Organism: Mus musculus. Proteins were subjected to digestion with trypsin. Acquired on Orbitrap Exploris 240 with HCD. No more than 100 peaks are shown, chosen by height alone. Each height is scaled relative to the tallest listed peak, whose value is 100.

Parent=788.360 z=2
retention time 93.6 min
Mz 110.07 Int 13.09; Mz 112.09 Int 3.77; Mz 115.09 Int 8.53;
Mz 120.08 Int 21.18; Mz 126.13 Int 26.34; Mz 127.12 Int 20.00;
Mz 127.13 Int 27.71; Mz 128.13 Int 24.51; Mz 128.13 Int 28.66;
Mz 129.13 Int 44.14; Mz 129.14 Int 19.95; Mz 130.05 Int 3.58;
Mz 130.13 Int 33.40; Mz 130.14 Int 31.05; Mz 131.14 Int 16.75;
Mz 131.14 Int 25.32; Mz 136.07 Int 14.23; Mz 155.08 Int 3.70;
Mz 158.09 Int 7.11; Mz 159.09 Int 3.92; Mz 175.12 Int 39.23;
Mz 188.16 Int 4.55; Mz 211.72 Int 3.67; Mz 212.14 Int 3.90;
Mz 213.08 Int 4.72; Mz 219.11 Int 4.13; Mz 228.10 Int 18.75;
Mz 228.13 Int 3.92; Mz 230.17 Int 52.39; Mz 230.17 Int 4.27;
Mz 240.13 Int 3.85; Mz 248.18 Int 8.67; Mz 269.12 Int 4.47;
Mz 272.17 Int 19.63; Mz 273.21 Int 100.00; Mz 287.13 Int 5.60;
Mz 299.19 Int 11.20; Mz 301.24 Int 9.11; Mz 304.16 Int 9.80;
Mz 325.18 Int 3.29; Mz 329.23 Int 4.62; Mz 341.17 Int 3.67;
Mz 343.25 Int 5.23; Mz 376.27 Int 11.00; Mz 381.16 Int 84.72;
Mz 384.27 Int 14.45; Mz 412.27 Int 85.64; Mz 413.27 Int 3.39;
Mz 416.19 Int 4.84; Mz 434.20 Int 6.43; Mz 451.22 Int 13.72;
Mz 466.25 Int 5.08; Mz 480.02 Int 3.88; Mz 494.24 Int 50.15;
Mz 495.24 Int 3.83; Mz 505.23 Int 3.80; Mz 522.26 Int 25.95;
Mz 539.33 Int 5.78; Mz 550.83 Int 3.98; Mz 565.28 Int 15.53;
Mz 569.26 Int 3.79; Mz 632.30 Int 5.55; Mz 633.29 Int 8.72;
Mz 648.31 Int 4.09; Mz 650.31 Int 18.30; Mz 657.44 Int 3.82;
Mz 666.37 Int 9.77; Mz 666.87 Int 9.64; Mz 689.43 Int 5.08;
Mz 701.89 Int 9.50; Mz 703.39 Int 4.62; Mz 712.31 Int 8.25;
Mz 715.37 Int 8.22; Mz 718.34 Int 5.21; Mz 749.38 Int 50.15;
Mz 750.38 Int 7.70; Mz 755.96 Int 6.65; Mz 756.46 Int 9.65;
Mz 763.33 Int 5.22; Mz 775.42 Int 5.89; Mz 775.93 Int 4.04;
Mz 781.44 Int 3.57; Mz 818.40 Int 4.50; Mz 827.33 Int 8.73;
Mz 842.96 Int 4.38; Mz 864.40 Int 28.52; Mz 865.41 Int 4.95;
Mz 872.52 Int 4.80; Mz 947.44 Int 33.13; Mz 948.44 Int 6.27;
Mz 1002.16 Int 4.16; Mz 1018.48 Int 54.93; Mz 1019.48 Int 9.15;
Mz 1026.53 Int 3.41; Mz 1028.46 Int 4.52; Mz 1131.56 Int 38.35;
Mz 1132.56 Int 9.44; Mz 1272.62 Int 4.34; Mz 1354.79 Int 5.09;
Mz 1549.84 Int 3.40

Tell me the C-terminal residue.
Arginine, R.

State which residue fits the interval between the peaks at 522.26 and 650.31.
The gap comes to 128.05. The residue that fits is glutamine (Q), residue mass 128.06.

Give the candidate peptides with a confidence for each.
[+229.1629]-C[+47.9847]LAM[+15.9949]DVQAFER - strong, 90%

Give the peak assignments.
175.12 -> y1+ +R, 304.16 -> y2+ +E, 451.22 -> y3+ +F, 522.26 -> y4+ +A, 650.31 -> y5+ +Q, 749.38 -> y6+ +V, 864.40 -> y7+ +D, 381.16 -> b1+ +[+229.1629]-C[+47.9847], 494.24 -> b2+ +L, 565.28 -> b3+ +A, 712.31 -> b4+ +M[+15.9949], 827.33 -> b5+ +D, 158.09 -> y1-NH3+, 287.13 -> y2-NH3+, 434.20 -> y3-NH3+, 505.23 -> y4-NH3+, 632.30 -> y5-H2O+, 633.29 -> y5-NH3+, 947.44 -> y8-CH4SO+, 1018.48 -> y9-CH4SO+, 1131.56 -> y10-CH4SO+, 648.31 -> b4-CH4SO+, 763.33 -> b5-CH4SO+, 466.25 -> a2+, 112.09 -> Imm-R-NH3, 120.08 -> Imm-F, 230.17 -> cleaved tag, 126.13 -> tag reporter, 127.12 -> tag reporter, 127.13 -> tag reporter, 128.13 -> tag reporter, 128.13 -> tag reporter, 129.13 -> tag reporter, 129.14 -> tag reporter, 130.13 -> tag reporter, 130.14 -> tag reporter, 131.14 -> tag reporter, 131.14 -> tag reporter, 495.24 -> b2+ isotope, 750.38 -> y6+ isotope, 865.41 -> y7+ isotope, 948.44 -> y8-CH4SO+ isotope, 1019.48 -> y9-CH4SO+ isotope, 1132.56 -> y10-CH4SO+ isotope